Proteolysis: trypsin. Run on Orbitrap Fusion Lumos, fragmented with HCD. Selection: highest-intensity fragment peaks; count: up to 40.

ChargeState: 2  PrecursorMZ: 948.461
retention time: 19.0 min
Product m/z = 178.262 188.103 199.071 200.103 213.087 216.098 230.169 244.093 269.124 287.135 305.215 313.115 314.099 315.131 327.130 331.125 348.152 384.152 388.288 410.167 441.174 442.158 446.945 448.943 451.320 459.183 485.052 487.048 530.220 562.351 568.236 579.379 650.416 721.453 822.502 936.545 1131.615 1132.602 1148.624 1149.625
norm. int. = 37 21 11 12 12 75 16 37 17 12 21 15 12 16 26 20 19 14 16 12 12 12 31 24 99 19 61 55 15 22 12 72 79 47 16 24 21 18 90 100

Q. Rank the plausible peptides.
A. NTDQASMPDNTAAQK[TMTpro] [0.99]

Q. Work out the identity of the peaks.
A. 1149.625 y8 isotope, 451.320 y1, 1148.624 y8, 650.416 y3, 216.098 b2, 579.379 y2, 721.453 y4, 244.093 int(DQ), 327.130 int(PDN), 936.545 y6, 562.351 y2-NH3, 305.215 cleaved tag, 188.103 a2, 331.125 b3, 459.183 b4, 269.124 int(QAS-H2O), 822.502 y5, 315.131 int(DQA), 313.115 b3-H2O, 530.220 b5, 200.103 int(QA), 441.174 b4-H2O, 213.087 int(PD), 287.135 int(QAS), 442.158 b4-NH3, 314.099 b3-NH3, 199.071 b2-NH3

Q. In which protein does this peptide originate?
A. Myosin-11 (Myh11, O08638), residues 366 to 380 (not unique: other genes encoding it, 1).

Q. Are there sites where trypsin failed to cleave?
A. Count: 0.